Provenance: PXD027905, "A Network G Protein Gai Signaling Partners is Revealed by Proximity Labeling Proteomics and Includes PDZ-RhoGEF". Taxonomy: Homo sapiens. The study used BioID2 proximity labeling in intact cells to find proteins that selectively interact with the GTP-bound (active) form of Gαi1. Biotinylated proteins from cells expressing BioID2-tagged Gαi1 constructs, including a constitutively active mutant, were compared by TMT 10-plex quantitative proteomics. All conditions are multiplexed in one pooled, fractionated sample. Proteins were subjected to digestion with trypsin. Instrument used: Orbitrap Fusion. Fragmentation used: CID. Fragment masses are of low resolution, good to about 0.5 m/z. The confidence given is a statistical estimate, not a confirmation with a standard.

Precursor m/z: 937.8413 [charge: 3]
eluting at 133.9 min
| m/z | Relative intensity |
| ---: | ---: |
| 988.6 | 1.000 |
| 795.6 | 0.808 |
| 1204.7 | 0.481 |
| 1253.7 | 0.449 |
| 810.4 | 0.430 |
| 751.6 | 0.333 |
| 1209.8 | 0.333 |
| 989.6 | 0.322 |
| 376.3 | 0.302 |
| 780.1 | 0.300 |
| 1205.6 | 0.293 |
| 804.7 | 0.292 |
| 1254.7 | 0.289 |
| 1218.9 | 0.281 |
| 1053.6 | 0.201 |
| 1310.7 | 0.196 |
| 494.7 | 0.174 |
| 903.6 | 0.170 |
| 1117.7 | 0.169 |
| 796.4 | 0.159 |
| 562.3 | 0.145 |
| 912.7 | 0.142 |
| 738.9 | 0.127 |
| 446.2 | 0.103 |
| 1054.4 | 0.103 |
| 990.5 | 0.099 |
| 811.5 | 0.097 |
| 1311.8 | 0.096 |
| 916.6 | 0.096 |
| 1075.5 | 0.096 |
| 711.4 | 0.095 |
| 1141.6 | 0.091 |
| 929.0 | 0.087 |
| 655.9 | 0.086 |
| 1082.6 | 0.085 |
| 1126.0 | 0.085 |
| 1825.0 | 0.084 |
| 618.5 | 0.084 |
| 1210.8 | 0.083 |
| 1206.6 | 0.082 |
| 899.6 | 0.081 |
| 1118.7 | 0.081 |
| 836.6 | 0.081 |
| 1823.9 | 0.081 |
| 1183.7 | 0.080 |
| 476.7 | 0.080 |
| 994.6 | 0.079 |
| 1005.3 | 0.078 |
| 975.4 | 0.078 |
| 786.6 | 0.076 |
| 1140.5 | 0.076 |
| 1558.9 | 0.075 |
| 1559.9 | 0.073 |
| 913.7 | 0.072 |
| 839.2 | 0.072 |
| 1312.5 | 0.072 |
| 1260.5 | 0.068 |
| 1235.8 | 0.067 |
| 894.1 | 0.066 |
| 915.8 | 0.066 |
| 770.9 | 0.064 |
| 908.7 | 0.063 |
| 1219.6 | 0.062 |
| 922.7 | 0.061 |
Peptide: [+229.1629]-TDPPAVN[+0.9840]GASLGPSISEPDLTSVK[+229.1629], fairly high, 90%
Mass error: +2.3 ppm
Explained intensity: 83%
Protein's organism: Homo sapiens
Measured neutral mass: 2810.502 Da
Residues the ladder does not order: T1-D2, P3-A5, N7-G8, P13-I15, P18-L20, S22-V23
Fragment matches: y1 at 376.3; b2 at 446.2; y7++ at 494.7; y3 at 562.3; b12++ at 655.9; b5 at 711.4; b14-H2O++ at 738.9; y12++ at 751.6; y13-H2O++ at 770.9; y13++ at 780.1; b15-H2O++ at 795.6; b15++ at 804.7; b6 at 810.4; b6 M+1 at 811.5; y14++ at 836.6; b16-H2O++ at 839.2; b17-H2O++ at 903.6; b17++ at 912.7; y16++ at 915.8; y7 at 988.6; y7 M+1 at 989.6; b9 at 1053.6; b9 M+1 at 1054.4; b20++ at 1075.5; y8 at 1117.7; y8 M+1 at 1118.7; b21++ or y21-H2O++ at 1126.0; b10 at 1140.5; y22++ at 1183.7; y9 at 1204.7; y9 M+1 at 1205.6; b23-H2O++ at 1209.8; b23++ at 1218.9; b11-H2O at 1235.8; b11 at 1253.7; b11 M+1 at 1254.7; b12 at 1310.7; b12 M+1 at 1311.8; y13 at 1558.9; y13 M+1 at 1559.9; b17 at 1823.9; b17 M+1 at 1825.0